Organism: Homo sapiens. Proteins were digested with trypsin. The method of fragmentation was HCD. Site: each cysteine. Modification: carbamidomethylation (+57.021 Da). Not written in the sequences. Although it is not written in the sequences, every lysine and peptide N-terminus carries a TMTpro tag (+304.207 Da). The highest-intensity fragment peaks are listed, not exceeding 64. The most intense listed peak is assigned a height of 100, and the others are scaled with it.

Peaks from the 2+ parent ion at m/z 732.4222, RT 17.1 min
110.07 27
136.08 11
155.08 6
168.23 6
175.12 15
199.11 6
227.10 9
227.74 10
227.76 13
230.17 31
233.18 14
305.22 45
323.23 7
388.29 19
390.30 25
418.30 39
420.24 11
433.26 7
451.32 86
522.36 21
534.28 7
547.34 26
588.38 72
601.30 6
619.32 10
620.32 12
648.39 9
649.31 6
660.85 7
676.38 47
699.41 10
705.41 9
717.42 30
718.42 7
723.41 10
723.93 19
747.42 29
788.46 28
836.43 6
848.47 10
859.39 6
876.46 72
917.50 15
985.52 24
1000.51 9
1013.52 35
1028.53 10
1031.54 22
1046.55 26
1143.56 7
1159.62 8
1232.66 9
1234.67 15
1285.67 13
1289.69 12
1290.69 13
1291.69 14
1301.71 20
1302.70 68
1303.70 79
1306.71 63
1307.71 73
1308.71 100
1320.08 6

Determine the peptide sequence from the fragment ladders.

Given a precursor m/z of 732.4222 and a charge of 2+, the neutral mass equals 1462.830 Da.

y-ion ladder, read starting at the C-terminus, from H2O plus a proton (19.018):
y1 451.32: +432.30 = K(+304.21)
y2 588.38: +137.06 = H
y3 717.42: +129.04 = E
y4 788.46: +71.04 = A
y5 917.50: +129.04 = E
y6 1046.55: +129.05 = E
Step from the last y ion to MH+: 417.29 = L/I with the terminal +304.21

b ladder, starting at 1.007 for a proton, read from the N-terminus:
b1 418.30: +417.29 = L/I with the terminal +304.21
b2 547.34: +129.04 = E
b3 676.38: +129.04 = E
b4 747.42: +71.04 = A
b5 876.46: +129.04 = E
b6 1013.52: +137.06 = H
From the last b ion to the whole peptide (MH+, less water): 432.31 = K(+304.21)

Calculated mass 1462.828 Da; matched peptide LEEAEHK. Telling L from I takes more than these masses.

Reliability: 99%
Matched peaks: 451.32 y1 | 588.38 y2 | 717.42 y3 | 788.46 y4 | 917.50 y5 | 1046.55 y6 | 418.30 b1 | 547.34 b2 | 676.38 b3 | 747.42 b4 | 876.46 b5 | 1013.52 b6 | 699.41 y3-H2O | 1028.53 y6-H2O | 390.30 a1 | 648.39 a3 | 848.47 a5 | 985.52 a6 | 723.41 parent-H2O++ | 110.07 immonium H | 305.22 whole tag